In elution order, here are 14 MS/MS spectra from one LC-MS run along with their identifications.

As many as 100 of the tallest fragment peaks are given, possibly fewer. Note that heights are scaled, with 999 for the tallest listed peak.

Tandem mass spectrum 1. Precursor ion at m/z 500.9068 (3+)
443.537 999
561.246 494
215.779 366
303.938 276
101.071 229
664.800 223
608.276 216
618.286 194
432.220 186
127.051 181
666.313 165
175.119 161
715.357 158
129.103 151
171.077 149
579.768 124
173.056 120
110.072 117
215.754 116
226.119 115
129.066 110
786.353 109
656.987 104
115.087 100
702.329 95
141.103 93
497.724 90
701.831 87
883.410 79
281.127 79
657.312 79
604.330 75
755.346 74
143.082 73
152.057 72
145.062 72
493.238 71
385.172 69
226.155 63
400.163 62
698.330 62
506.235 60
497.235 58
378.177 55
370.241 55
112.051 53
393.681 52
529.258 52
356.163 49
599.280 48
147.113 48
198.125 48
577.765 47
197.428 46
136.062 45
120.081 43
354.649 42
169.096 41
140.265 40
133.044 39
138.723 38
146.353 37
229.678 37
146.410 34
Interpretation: KQIC(+57.02)GQPQPC(+57.02)ER
Conf.: high
Formula: C60H101N21O20S2
Cleavages seen: 5 of 11
From protein: Zinc finger CCCH-type antiviral protein 1 (Zc3hav1, Q3UPF5)
Annotation:
175.119: y1
561.246: y4
281.127: y4(2+)
786.353: y6
393.681: y6(2+)
370.241: b3
715.357: b6
599.280: b10(2+)
385.172: y6-NH3(2+)
120.081: b2-H2O(2+)
698.330: b6-NH3
101.071: immonium Q
133.044: immonium C(cam)

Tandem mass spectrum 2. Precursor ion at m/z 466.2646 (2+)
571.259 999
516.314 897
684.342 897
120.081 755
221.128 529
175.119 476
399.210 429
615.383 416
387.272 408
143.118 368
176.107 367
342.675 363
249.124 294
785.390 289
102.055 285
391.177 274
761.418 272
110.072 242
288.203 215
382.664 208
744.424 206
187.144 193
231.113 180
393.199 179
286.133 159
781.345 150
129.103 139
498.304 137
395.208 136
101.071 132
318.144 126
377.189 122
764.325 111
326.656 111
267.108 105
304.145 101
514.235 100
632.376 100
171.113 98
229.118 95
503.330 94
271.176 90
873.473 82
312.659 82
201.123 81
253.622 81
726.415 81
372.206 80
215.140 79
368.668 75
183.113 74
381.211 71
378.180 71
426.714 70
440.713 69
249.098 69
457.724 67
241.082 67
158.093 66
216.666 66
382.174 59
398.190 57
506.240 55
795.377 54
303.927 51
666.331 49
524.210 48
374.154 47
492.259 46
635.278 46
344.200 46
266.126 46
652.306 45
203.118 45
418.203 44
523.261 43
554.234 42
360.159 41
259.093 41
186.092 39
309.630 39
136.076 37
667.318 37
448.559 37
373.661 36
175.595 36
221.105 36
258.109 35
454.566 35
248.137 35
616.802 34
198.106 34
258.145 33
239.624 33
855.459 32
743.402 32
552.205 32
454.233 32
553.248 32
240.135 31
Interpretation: GIEESLKR
Conf.: high
Formula: C39H70N12O14
Cleavages seen: 4 of 7
From protein: Hydroxyacyl-coenzyme A dehydrogenase, mitochondrial (Hadh, Q61425)
Annotation:
175.119: y1
503.330: y4
632.376: y5
761.418: y6
381.211: y6(2+)
171.113: b2
158.093: y1-NH3
743.402: y6-H2O
372.206: y6-H2O(2+)
143.118: a2
102.055: immonium E
Likely interfering peptide: KEHQEEVEVLR [z=3] - b2 258.145, y2 288.203, y3 387.272, y4 516.314, b4 523.261, y5 615.383, b5 652.306, y6 744.424, b6 781.345, y7 873.473

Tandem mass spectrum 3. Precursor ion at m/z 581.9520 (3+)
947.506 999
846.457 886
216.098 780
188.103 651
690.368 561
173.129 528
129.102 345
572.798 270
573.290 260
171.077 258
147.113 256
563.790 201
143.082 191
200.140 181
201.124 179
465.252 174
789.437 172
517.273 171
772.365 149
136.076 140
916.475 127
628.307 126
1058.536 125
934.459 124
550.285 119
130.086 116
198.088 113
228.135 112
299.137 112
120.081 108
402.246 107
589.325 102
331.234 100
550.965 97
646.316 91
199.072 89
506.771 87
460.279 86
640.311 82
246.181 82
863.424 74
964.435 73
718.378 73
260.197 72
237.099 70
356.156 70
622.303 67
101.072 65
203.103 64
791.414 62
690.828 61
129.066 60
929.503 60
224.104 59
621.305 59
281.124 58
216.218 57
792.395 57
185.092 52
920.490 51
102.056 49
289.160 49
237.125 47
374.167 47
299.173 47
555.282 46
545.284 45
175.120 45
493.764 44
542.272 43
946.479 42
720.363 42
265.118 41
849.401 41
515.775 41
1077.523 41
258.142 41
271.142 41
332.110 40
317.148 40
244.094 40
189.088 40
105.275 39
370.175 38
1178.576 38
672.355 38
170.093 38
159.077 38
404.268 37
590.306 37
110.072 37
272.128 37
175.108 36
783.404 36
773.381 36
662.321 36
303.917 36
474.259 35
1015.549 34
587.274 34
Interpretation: TVYTTTLDYNC(+57.02)HKK
Conf.: high
Formula: C76H118N20O25S
Cleavages seen: 8 of 13
From protein: Refilin-B (Rflnb, Q5SVD0)
Annotation:
147.113: y1
849.401: y6
964.435: y7
1077.523: y8
1178.576: y9
640.311: y10(2+)
690.828: y11(2+)
772.365: y12(2+)
201.124: b2
129.102: y1-H2O
130.086: y1-NH3
173.129: a2
110.072: immonium H
136.076: immonium Y
Likely interfering peptide: NTTGVTEEALK [z=2] - b2 216.098, y2 260.197, b3 317.148, y3 331.234, b4 374.167, y4 460.279, y6 690.368, y7 789.437, y8 846.457, y9 947.506

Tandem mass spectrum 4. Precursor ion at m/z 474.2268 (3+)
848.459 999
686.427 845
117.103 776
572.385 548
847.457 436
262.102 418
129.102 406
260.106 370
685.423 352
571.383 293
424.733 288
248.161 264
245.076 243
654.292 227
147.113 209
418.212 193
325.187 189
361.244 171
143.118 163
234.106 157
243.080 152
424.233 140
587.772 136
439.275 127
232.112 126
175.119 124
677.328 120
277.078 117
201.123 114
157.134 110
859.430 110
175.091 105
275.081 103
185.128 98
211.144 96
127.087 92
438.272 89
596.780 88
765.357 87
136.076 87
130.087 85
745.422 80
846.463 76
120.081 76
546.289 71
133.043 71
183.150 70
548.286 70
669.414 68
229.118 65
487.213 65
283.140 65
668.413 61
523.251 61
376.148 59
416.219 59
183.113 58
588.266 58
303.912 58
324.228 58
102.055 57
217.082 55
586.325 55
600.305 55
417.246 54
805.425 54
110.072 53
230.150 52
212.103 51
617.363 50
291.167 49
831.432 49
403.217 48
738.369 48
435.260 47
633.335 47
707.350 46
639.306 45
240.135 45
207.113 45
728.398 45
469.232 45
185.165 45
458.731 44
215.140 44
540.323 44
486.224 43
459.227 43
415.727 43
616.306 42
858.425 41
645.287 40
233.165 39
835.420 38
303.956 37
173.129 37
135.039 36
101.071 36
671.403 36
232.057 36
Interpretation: LDEEEKMEIER
Conf.: high
Formula: C58H97N15O24S
Cleavages seen: 7 of 10
From protein: Ras association domain-containing protein 6 (Rassf6, Q80UQ2)
Annotation:
175.119: y1
417.246: y3
546.289: y4
677.328: y5
805.425: y6
403.217: y6(2+)
596.780: y9(2+)
654.292: y10(2+)
229.118: b2
458.731: y7-H2O(2+)
459.227: y7-NH3(2+)
523.251: y8-H2O(2+)
587.772: y9-H2O(2+)
588.266: y9-NH3(2+)
645.287: y10-H2O(2+)
201.123: a2
102.055: immonium E

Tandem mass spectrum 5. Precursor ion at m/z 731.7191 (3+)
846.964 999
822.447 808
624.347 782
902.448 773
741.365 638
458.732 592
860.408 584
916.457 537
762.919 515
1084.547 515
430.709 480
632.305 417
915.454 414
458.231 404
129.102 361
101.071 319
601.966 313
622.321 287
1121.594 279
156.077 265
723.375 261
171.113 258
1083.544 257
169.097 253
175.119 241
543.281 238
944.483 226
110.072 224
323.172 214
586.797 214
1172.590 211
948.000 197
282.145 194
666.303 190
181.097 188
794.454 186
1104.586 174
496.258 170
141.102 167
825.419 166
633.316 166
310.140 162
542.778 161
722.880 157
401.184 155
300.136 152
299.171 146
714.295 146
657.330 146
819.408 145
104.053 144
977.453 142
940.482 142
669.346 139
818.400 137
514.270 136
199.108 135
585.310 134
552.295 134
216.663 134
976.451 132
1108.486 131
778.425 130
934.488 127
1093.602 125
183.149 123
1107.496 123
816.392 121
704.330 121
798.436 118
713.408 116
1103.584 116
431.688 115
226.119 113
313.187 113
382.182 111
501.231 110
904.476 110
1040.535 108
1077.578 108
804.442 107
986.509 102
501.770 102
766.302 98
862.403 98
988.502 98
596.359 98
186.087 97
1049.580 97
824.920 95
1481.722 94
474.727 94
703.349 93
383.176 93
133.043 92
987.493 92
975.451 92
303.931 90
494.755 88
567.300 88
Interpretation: LGQSDPAPLQHQVDIYQKR
Conf.: very high
Formula: C96H153N29O30
Cleavages seen: 10 of 18
Annotation:
175.119: y1
822.447: y6
1049.580: y8
762.919: y12(2+)
798.436: y13(2+)
846.964: y14(2+)
904.476: y15(2+)
948.000: y16(2+)
1040.535: y18(2+)
171.113: b2
299.171: b3
501.231: b5
804.442: y6-H2O
585.310: y9-NH3(2+)
282.145: b3-NH3
101.071: immonium Q
110.072: immonium H
Likely interfering peptide: RPTTPAPTPTTPPQPPDPSKPPPGPMQH [z=4] - y1 156.077, b6 624.347, y6 666.303, y8 860.408, y9 988.502, b11 1121.594, y11 1172.590, y14 1481.722

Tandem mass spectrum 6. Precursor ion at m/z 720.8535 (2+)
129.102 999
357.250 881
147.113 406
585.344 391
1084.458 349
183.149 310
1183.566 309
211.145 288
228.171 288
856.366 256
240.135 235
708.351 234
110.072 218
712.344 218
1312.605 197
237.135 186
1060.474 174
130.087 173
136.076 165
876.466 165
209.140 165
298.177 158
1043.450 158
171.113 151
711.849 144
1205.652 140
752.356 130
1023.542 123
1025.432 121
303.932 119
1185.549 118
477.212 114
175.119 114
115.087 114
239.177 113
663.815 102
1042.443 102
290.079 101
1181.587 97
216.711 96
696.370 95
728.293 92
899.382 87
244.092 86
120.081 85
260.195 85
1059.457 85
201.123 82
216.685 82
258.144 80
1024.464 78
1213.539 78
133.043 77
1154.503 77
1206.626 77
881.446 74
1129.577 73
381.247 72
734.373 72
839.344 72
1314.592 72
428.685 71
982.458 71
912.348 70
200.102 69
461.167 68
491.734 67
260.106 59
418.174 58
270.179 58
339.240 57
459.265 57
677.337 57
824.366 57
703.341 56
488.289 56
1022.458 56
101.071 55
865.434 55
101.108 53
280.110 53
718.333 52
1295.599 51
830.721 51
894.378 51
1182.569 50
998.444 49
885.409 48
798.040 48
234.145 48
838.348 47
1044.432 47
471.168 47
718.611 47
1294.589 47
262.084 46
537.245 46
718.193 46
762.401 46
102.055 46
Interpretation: KEC(+57.02)FYQPMPLK
Conf.: very high
Formula: C66H101N15O17S2
Cleavages seen: 9 of 10
From protein: Transmembrane emp24 domain-containing protein 5 (Tmed5, Q9CXE7)
Annotation:
147.113: y1
260.195: y2
357.250: y3
488.289: y4
585.344: y5
876.466: y7
1023.542: y8
1183.566: y9
1312.605: y10
258.144: b2
418.174: b3
856.366: b6
428.685: b6(2+)
477.212: b7(2+)
1084.458: b8
1294.589: b10
129.102: y1-H2O
130.087: y1-NH3
339.240: y3-H2O
696.370: y6-NH3
240.135: b2-H2O
838.348: b6-H2O
839.344: b6-NH3
101.108: a1
711.849: parent-H2O(2+)
712.344: parent-NH3(2+)
471.168: internal-C(+57.02)FY
101.071: immonium Q
102.055: immonium E
120.081: immonium F
133.043: immonium C(cam)
136.076: immonium Y
1295.599: b10 isotope

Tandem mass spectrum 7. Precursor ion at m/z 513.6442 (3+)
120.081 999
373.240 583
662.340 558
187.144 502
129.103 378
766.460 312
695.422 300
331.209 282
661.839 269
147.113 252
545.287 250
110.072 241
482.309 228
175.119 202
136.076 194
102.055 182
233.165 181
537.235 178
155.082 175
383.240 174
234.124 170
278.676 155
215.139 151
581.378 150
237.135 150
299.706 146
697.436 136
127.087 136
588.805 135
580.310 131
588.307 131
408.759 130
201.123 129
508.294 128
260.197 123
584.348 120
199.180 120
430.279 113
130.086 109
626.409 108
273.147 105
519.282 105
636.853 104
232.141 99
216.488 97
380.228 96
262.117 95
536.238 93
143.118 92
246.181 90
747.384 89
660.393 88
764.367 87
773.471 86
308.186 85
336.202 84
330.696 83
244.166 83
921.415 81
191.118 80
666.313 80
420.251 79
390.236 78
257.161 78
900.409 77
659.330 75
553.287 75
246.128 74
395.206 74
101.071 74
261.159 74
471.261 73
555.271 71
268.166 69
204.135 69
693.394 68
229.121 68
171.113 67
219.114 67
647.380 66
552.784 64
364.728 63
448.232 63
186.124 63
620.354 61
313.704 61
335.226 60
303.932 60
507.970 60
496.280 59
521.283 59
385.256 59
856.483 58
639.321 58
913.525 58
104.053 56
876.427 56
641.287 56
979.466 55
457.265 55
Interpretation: RKLDLFANVVHVK
Conf.: very high
Formula: C71H119N21O17
Cleavages seen: 9 of 12
From protein: Isocitrate dehydrogenase [NAD] subunit, mitochondrial (Idh3b, Q91VA7)
Annotation:
147.113: y1
246.181: y2
383.240: y3
482.309: y4
581.378: y5
695.422: y6
766.460: y7
913.525: y8
457.265: y8(2+)
257.161: b4(2+)
313.704: b5(2+)
773.471: b6
647.380: b11(2+)
129.103: y1-H2O
130.086: y1-NH3
471.261: b8-NH3(2+)
507.970: parent-NH3(3+)
336.202: internal-VVH
110.072: immonium H
120.081: immonium F

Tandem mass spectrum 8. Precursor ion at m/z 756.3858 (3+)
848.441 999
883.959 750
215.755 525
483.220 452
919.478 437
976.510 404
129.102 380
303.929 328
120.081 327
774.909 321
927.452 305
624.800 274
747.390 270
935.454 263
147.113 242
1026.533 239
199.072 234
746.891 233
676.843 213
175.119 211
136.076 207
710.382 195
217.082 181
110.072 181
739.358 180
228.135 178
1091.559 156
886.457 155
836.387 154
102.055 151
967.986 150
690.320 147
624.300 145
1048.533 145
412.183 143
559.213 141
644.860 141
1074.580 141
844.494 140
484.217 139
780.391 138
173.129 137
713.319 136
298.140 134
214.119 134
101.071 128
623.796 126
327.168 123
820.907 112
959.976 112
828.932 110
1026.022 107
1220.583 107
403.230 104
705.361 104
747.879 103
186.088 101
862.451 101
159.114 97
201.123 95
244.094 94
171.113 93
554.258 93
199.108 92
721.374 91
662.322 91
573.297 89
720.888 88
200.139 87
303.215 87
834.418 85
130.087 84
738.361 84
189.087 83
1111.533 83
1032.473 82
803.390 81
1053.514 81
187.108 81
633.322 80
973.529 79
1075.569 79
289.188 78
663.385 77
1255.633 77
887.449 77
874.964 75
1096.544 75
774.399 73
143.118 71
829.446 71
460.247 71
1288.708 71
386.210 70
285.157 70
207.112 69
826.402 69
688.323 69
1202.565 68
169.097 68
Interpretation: ESVNAAFEMTLTEGNKLEKR
Conf.: very high
Formula: C96H159N27O34S
Cleavages seen: 13 of 19
From protein: Enoyl-CoA hydratase, mitochondrial (Echs1, Q8BH95)
Annotation:
175.119: y1
303.215: y2
844.494: y7
973.529: y8
1074.580: y9
1288.708: y11
644.860: y11(2+)
710.382: y12(2+)
774.909: y13(2+)
848.441: y14(2+)
883.959: y15(2+)
919.478: y16(2+)
976.510: y17(2+)
1026.022: y18(2+)
217.082: b2
874.964: y15-H2O(2+)
967.986: y17-NH3(2+)
199.072: b2-H2O
298.140: b3-H2O
412.183: b4-H2O
483.220: b5-H2O
554.258: b6-H2O
102.055: a1
189.087: a2
285.157: internal-VNA
120.081: immonium F

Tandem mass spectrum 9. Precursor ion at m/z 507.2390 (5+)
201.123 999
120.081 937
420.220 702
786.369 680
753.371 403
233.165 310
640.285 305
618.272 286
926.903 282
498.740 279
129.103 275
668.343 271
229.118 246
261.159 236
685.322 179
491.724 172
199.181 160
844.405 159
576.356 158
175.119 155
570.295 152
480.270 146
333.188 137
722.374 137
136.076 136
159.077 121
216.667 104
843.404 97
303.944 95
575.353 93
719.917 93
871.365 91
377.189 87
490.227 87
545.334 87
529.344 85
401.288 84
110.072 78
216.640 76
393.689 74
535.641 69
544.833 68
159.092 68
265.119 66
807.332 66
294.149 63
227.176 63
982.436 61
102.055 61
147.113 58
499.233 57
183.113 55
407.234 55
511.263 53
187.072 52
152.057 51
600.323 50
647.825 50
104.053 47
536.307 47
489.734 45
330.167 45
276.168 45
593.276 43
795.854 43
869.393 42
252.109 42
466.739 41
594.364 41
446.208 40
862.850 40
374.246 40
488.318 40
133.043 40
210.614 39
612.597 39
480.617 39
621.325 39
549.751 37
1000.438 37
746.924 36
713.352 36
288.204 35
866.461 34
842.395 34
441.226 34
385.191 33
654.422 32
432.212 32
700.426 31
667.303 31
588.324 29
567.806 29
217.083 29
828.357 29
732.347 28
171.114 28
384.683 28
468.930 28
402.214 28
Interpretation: KAMDFYDPARHEEFDFISGTR
Conf.: very high
Formula: C113H162N30O35S
Cleavages seen: 11 of 20
Annotation:
175.119: y1
276.168: y2
333.188: y3
420.220: y4
210.614: y4(2+)
446.208: b4
593.276: b5
871.365: b7
795.854: b13(2+)
869.393: b14(2+)
926.903: b15(2+)
618.272: b15(3+)
1000.438: b16(2+)
402.214: y4-H2O
183.113: b2-NH3
102.055: immonium E
104.053: immonium M
110.072: immonium H
120.081: immonium F
136.076: immonium Y

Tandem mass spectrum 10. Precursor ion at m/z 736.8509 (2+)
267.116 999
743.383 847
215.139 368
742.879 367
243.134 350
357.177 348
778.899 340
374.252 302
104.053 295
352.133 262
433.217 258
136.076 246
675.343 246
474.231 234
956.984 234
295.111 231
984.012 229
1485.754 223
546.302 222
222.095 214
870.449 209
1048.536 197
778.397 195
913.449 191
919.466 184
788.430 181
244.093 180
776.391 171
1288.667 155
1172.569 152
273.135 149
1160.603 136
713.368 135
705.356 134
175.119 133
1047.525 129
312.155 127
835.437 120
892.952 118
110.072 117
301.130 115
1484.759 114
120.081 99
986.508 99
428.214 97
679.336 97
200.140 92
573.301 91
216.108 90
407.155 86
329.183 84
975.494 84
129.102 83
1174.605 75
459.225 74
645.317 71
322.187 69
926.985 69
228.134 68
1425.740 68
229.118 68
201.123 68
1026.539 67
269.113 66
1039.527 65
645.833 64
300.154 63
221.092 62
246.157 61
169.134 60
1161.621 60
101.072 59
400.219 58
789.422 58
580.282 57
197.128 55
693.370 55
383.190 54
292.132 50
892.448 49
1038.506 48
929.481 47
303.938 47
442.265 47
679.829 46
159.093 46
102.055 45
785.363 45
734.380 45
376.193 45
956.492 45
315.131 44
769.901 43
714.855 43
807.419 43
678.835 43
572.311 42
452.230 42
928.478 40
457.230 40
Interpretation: NWGEGWGLVPSDR
Conf.: high
Formula: C66H93N19O20
Cleavages seen: 7 of 12
Annotation:
175.119: y1
474.231: y4
573.301: y5
929.481: y8
986.508: y9
1172.569: y11
679.829: y12(2+)
301.130: b2
273.135: a2
102.055: immonium E
159.093: immonium W
Likely interfering peptide: IENISNLHQLQMLELGSNR [z=3] - b2 243.134, b3 357.177, y3 376.193, y4 433.217, y5 546.302, y6 675.343, y7 788.430, y8 919.466, y9 1047.525, y10 1160.603, y11 1288.667

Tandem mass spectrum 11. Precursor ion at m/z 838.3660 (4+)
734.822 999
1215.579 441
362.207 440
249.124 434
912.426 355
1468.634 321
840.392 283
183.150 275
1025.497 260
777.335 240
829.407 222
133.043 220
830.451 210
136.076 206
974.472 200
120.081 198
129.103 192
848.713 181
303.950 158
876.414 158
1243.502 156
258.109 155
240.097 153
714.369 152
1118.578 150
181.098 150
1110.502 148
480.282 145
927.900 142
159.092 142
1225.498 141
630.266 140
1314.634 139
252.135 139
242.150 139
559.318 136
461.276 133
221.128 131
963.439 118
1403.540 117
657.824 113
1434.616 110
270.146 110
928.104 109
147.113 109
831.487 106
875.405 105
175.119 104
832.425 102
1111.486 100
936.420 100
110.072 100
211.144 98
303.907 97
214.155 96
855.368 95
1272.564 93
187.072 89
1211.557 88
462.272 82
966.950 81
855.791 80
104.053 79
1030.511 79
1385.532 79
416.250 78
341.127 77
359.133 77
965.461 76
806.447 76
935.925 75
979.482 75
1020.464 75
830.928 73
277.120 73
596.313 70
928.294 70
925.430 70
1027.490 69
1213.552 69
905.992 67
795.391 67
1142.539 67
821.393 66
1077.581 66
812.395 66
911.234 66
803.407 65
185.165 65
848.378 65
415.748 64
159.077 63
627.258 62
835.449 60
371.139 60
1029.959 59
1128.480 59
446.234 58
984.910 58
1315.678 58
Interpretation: EQMPNHYDLDC(+57.02)PTAPIPC(+57.02)TFSVFGC(+57.02)HEK
Conf.: high
Formula: C145H212N38O46S4
Cleavages seen: 13 of 27
From protein: TNF receptor-associated factor 6 (Traf6, P70196)
Annotation:
147.113: y1
630.266: y5
777.335: y6
876.414: y7
963.439: y8
1110.502: y9
1211.557: y10
1468.634: y12
734.822: y12(2+)
875.405: y15(2+)
974.472: y17(2+)
258.109: b2
1128.480: b9
1243.502: b10
1403.540: b11
129.103: y1-H2O
965.461: y17-H2O(2+)
240.097: b2-H2O
371.139: b3-H2O
1225.498: b10-H2O
1385.532: b11-H2O
252.135: internal-PTA-H2O
270.146: internal-PTA
480.282: internal-PTAPI
104.053: immonium M
110.072: immonium H
120.081: immonium F
133.043: immonium C(cam)
136.076: immonium Y

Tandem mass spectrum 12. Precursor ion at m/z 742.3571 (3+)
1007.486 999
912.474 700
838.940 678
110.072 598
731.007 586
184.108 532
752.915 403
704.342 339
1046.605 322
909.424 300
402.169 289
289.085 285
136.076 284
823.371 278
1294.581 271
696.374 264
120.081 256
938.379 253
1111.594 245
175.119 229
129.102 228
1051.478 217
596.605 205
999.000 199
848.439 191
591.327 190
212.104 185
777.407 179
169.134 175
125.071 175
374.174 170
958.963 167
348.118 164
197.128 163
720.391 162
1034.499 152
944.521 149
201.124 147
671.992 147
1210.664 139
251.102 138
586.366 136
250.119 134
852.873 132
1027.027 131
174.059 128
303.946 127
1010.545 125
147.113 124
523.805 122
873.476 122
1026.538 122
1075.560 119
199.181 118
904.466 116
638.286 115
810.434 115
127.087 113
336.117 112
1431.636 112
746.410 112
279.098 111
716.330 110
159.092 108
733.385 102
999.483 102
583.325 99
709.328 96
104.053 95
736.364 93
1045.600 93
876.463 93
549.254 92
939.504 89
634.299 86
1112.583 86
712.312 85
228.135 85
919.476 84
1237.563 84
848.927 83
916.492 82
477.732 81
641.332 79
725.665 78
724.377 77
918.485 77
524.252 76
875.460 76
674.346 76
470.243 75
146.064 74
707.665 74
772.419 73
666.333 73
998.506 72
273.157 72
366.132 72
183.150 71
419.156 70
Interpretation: NPPVLC(+57.02)LHGWLDNANSFDR
Conf.: very high
Formula: C98H145N29O29S
Cleavages seen: 14 of 18
From protein: Serine hydrolase-like protein (Serhl, Q9EPB5)
Annotation:
175.119: y1
524.252: y4
638.286: y5
709.328: y6
823.371: y7
1051.478: y9
1237.563: y10
1294.581: y11
1431.636: y12
716.330: y12(2+)
852.873: y14(2+)
909.424: y15(2+)
958.963: y16(2+)
1007.486: y17(2+)
671.992: y17(3+)
704.342: y18(3+)
212.104: b2
777.407: b7-NH3
184.108: a2
736.364: parent-H2O(3+)
470.243: internal-PVLC(+57.02)
583.325: internal-PVLC(+57.02)L
720.391: internal-PVLC(+57.02)LH
110.072: immonium H
120.081: immonium F
159.092: immonium W

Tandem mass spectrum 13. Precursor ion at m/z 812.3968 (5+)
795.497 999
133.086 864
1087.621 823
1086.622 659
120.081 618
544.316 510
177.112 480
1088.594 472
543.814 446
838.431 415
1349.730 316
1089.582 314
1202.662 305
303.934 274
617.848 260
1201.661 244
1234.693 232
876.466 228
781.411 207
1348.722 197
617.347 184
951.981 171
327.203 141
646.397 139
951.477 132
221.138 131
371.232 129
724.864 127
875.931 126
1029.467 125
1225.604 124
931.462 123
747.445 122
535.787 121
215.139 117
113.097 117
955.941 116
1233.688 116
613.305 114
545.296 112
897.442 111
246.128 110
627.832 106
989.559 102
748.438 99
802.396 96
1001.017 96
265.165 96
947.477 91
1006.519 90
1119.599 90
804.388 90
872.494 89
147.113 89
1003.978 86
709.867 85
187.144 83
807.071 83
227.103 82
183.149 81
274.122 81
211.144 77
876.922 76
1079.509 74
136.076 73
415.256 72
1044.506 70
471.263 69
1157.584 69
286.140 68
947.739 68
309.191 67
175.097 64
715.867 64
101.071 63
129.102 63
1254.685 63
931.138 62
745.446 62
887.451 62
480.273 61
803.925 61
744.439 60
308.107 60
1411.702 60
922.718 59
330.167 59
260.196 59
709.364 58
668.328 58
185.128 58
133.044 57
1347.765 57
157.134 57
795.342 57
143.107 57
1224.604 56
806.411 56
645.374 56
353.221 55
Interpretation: HAEGQLSFIQHSLINPEVFC(+57.02)FADYPC(+57.02)HTVATDILK
Conf.: high
Formula: C183H273N47O54S2
Cleavages seen: 15 of 34
From protein: CCR4-NOT transcription complex subunit 1 (Cnot1, Q6ZQ08)
Annotation:
147.113: y1
260.196: y2
187.144: y3(2+)
1157.584: y10
627.832: y11(2+)
709.364: y12(2+)
802.396: y14(2+)
875.931: y15(2+)
955.941: y16(2+)
1029.467: y17(2+)
668.328: b12(2+)
724.864: b13(2+)
781.411: b14(2+)
838.431: b15(2+)
951.477: b17(2+)
1001.017: b18(2+)
129.102: y1-H2O
371.232: y7-H2O(2+)
715.867: b13-H2O(2+)
101.071: immonium Q
120.081: immonium F
133.044: immonium C(cam)
136.076: immonium Y
709.867: y12(2+) isotope
951.981: b17(2+) isotope
Likely interfering peptide: VRELFVQSEIFPLETPAFAIK [z=3] - b5 645.374, y6 646.397, b6 744.439, y7 747.445, b7 872.494, y10 1086.622, b10 1201.661, y11 1233.688, b11 1348.722

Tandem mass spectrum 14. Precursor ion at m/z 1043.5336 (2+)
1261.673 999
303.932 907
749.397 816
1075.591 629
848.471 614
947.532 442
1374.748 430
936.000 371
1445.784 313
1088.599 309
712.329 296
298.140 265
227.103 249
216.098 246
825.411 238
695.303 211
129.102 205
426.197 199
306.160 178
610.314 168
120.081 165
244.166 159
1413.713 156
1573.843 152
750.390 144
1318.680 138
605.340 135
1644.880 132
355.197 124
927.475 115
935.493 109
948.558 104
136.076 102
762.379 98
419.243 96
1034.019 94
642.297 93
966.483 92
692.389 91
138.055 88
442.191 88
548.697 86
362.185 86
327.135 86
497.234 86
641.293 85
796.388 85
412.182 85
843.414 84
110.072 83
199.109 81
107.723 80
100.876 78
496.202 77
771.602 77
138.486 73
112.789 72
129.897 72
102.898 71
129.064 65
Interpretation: TNPEAQALWQVVGSSVIMR
Conf.: high
Formula: C91H148N26O28S
Cleavages seen: 14 of 18
From protein: Galectin-3-binding protein (Lgals3bp, Q07797)
Annotation:
306.160: y2
419.243: y3
605.340: y5
692.389: y6
749.397: y7
848.471: y8
947.532: y9
1075.591: y10
1261.673: y11
1374.748: y12
1445.784: y13
1573.843: y14
1644.880: y15
936.000: y17(2+)
216.098: b2
442.191: b4
641.293: b6
712.329: b7
825.411: b8
927.475: y17-NH3(2+)
496.202: b5-NH3
695.303: b7-NH3
199.109: internal-PE-CO
227.103: internal-PE
298.140: internal-PEA
412.182: internal-NPEA
426.197: internal-PEAQ
497.234: internal-PEAQA

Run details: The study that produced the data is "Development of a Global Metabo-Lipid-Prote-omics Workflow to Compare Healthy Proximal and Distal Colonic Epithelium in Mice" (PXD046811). Taxon: Mus musculus. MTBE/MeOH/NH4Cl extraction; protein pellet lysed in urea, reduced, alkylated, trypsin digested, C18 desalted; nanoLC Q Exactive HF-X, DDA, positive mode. Experimental condition: genotype: wild type; health: healthy. Protease used: trypsin. These are HCD spectra acquired on Q Exactive HF-X.